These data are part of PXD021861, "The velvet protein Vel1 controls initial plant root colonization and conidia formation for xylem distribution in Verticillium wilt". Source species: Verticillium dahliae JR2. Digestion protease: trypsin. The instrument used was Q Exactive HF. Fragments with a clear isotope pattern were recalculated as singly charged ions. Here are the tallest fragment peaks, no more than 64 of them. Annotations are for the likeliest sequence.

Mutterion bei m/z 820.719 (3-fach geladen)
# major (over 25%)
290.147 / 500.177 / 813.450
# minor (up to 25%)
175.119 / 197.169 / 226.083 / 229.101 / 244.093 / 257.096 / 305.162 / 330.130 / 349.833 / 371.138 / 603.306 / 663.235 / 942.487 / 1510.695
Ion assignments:
y1	175.119
y2	290.147
y5	603.306
y7	813.450
y8	942.487
b2	257.096
b3	371.138
b4	500.177
b5	663.235
a2	229.101
int. NE-H2O	226.083
int. NE	244.093
int. AEE	330.130
Call: C[Pyro-carbamidomethyl]INEYAEEIWNIEPLVVDDR (prob. 40%) / other (prob. 60%)
Measured neutral mass: 2459.135 Da